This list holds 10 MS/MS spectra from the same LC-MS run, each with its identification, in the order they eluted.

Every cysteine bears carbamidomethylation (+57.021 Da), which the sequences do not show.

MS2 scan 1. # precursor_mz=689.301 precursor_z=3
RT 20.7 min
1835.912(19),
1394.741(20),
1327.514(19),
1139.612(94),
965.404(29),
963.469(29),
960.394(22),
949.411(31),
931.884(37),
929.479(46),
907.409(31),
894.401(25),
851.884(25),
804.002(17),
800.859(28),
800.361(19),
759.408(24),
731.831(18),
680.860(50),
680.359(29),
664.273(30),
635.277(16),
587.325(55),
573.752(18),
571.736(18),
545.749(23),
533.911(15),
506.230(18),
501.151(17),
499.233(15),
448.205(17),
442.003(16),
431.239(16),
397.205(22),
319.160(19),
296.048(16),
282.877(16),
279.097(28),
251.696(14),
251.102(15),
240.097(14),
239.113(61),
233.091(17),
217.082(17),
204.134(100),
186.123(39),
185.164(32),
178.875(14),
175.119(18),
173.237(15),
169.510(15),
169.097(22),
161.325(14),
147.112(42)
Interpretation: YDSTHGRYHGEVSEEDGK
P(correct): 99%
Alternatives: n/a
PTMs: none; Theoretical neutral mass: 2064.8773 Da; Species: Sparus aurata; Neutral mass: 2064.881 Da; Order not fixed by the main ion series: Y1-D2, S3-T4, G6-H9, G10-V12, S13-E14
Peak assignments: {"147.11": "y1+", "186.12": "y2-H2O+", "204.13": "y2+", "251.10": "a2+", "279.10": "b2+", "319.16": "y3+", "448.21": "y4+", "664.27": "y6+", "731.83": "y13++", "800.36": "y14++", "800.86": "y14++ M+1", "894.40": "y16++", "931.88": "b16++", "949.41": "y9+", "960.39": "b17++"}

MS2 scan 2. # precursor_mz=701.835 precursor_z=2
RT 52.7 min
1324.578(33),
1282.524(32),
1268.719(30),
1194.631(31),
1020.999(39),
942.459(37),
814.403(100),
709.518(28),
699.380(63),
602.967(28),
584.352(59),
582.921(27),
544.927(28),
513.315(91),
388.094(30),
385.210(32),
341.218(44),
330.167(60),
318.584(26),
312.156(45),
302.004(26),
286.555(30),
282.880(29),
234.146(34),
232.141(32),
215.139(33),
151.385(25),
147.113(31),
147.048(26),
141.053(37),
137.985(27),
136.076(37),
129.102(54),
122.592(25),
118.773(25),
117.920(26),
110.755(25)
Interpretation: LTDMQDDAPAIGR
P(correct): 99%
Alternatives: n/a
PTMs: none; Theoretical neutral mass: 1401.6558 Da; Species: Sparus aurata; Neutral mass: 1401.655 Da; Order not fixed by the main ion series: L1-T2, P9-I11, G12-R13
Peak assignments: {"215.14": "b2+", "232.14": "y2+", "312.16": "b3-H2O+", "330.17": "b3+", "513.32": "y5+", "584.35": "y6+", "699.38": "y7+", "814.40": "y8+", "942.46": "y9+"}

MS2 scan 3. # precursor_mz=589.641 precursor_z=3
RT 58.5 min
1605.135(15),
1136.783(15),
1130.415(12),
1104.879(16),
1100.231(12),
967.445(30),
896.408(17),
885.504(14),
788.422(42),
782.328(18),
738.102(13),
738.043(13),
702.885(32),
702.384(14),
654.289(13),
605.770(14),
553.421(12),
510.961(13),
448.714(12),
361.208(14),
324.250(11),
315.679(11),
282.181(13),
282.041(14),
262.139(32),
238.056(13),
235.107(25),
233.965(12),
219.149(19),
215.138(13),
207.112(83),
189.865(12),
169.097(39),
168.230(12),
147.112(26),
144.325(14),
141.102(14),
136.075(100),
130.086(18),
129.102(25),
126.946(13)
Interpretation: AYESFQRPSAGVLVDK
P(correct): 90%
Alternatives: n/a
PTMs: none; Theoretical neutral mass: 1765.8999 Da; Species: Sparus aurata; Neutral mass: 1765.901 Da; Order not fixed by the main ion series: A1-Y2, S4-R7, P8-L13
Peak assignments: {"129.10": "y1-H2O+", "130.09": "y1-NH3+", "136.08": "imm(Y)", "147.11": "y1+", "207.11": "a2+", "235.11": "b2+", "262.14": "y2+", "361.21": "y3+", "702.38": "y13++", "885.50": "y9+"}

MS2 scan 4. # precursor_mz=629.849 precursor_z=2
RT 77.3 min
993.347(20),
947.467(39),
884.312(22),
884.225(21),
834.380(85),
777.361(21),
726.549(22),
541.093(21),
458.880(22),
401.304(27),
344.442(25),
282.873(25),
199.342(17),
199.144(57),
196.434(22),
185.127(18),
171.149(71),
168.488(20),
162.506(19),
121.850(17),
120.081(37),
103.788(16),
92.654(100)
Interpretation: VVLLGNSWSQR
P(correct): 90%
Alternatives: n/a
PTMs: none; Theoretical neutral mass: 1257.6830 Da; Neutral mass: 1257.683 Da; Order not fixed by the main ion series: N6-R11
Peak assignments: {"171.15": "a2+", "199.14": "b2+", "777.36": "y6+", "834.38": "y7+", "947.47": "y8+"}

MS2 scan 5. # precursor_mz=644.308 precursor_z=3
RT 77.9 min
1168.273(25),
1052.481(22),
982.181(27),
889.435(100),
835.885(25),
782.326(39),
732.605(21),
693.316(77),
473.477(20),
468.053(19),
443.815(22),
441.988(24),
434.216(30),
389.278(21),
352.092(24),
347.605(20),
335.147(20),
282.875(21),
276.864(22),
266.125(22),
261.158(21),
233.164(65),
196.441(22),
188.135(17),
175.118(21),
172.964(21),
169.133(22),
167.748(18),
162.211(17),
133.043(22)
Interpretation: LFCLDHQQPVCVVCR
P(correct): 90%
Alternatives: n/a
PTMs: only the fixed ones; Theoretical neutral mass: 1929.9012 Da; Neutral mass: 1929.902 Da; Order not fixed by the main ion series: L1-F2, C3-Q8, P9-V10, C11-V12
Peak assignments: {"133.04": "imm(C(cam))", "175.12": "y1+", "233.16": "a2+", "261.16": "b2+", "266.13": "internal HQ", "335.15": "y2+", "434.22": "y3+", "693.32": "y5+", "835.89": "y13++", "889.44": "y7+"}

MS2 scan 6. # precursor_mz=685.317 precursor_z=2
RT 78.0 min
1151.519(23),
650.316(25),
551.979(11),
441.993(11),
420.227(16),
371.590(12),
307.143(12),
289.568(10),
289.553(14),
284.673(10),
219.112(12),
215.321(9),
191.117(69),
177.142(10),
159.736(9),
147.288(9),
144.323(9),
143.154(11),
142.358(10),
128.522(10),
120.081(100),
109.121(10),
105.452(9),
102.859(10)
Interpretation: AFGTDDLTEICK
P(correct): 90%
Alternatives: n/a
PTMs: only the fixed ones; Theoretical neutral mass: 1368.6231 Da; Species: Sparus aurata; Neutral mass: 1368.619 Da; Order not fixed by the main ion series: A1-F2, G3-L7, T8-E9, C11-K12
Peak assignments: {"120.08": "imm(F)", "191.12": "a2+", "219.11": "b2+", "307.14": "y2+", "420.23": "y3+", "650.32": "y5+", "1151.52": "y10+"}

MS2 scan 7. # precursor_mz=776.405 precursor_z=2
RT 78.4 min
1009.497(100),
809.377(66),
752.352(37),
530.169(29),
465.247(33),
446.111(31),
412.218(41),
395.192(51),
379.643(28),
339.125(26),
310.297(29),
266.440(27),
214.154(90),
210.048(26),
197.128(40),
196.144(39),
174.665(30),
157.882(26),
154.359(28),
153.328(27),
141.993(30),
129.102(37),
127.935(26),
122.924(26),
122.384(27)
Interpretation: QITSISIGSAEGFNK
P(correct): 90%
Alternatives: n/a
PTMs: none; Theoretical neutral mass: 1550.7940 Da; Species: Sparus aurata; Neutral mass: 1550.795 Da; Order not fixed by the main ion series: Q1-I5, S6-I7, S9-E11, G12-K15
Peak assignments: {"129.10": "y1-H2O+", "214.15": "a2+", "412.22": "b4-H2O+", "465.25": "y4+", "752.35": "y7+", "809.38": "y8+", "1009.50": "y10+"}

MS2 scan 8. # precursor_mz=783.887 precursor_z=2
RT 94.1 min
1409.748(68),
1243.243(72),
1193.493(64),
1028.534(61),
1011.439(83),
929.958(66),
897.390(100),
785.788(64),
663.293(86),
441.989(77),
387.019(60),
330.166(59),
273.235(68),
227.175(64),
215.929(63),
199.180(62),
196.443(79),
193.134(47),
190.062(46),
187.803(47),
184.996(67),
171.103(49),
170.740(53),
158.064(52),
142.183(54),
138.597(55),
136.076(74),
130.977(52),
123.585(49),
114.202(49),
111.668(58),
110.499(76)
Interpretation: LISELNFSPCQMK
P(correct): 90%
Alternatives: n/a
PTMs: only the fixed ones; Theoretical neutral mass: 1565.7582 Da; Species: Sparus aurata; Neutral mass: 1565.759 Da; Order not fixed by the main ion series: S3-L5, F7-S8, P9-K13
Peak assignments: {"199.18": "a2+", "227.18": "b2+", "663.29": "y5+", "897.39": "y7+", "1011.44": "y8+"}

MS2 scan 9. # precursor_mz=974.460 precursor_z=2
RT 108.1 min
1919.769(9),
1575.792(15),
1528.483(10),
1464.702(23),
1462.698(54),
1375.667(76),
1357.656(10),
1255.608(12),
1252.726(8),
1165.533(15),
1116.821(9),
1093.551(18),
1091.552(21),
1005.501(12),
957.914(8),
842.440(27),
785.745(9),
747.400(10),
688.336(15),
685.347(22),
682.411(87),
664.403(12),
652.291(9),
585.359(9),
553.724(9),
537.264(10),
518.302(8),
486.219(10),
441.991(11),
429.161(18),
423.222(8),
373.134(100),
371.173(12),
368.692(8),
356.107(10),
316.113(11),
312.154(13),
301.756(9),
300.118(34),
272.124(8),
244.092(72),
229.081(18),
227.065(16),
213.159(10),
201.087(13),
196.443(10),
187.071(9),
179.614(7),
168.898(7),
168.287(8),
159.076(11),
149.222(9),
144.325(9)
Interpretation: DQEISPLCYCPPEVIK
P(correct): 99%
Alternatives: n/a
PTMs: only the fixed ones; Theoretical neutral mass: 1946.9118 Da; Species: Sparus aurata; Neutral mass: 1946.905 Da; Order not fixed by the main ion series: D1-Q2, P6-L7, P12-K16
Peak assignments: {"213.16": "internal VI", "227.07": "b2-NH3+", "244.09": "b2+", "356.11": "b3-NH3+", "371.17": "internal PLC", "373.13": "b3+", "423.22": "internal PPEV", "486.22": "b4+", "585.36": "y5+", "652.29": "b6-H2O+", "664.40": "y6-H2O+", "682.41": "y6+", "688.34": "y11++", "842.44": "y7+", "1005.50": "y8+", "1165.53": "y9+", "1357.66": "y11-H2O+", "1375.67": "y11+", "1462.70": "y12+", "1575.79": "y13+"}

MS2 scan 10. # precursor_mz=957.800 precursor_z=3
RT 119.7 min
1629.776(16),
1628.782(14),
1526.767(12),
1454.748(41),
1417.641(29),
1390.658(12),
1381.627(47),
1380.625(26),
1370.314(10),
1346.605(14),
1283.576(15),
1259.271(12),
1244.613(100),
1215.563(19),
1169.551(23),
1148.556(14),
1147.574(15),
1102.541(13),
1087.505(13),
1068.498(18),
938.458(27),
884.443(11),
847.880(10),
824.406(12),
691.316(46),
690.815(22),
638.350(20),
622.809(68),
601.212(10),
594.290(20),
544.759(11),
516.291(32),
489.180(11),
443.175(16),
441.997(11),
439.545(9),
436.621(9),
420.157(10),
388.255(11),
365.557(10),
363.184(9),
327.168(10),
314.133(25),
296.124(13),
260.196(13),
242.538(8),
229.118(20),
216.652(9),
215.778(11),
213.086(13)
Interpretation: RPYVPTEDEQMAPLPPNPFSELSEK
P(correct): 90%
Alternatives: n/a
PTMs: none; Theoretical neutral mass: 2870.3797 Da; Species: Sparus aurata; Neutral mass: 2870.378 Da; Order not fixed by the main ion series: R1-V4, P5-E9, P13-L14, P15-L22, S23-K25
Peak assignments: {"363.18": "y3+", "443.18": "internal PTED", "516.29": "b4+", "622.81": "y11++", "1087.51": "b9+", "1169.55": "y21-H2O++", "1215.56": "b10+", "1244.61": "y11+", "1346.61": "b11+", "1417.64": "b12+", "1454.75": "y13+"}

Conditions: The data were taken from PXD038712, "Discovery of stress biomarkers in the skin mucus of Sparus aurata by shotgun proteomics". Organism(s): Sparus aurata. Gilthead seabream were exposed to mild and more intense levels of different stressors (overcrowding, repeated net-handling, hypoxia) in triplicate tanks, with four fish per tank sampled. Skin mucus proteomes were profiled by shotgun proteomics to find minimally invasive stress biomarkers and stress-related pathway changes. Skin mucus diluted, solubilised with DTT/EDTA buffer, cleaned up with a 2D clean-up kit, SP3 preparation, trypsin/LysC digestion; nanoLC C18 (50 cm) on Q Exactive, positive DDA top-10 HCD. Protease: trypsin. Instrument = Q Exactive.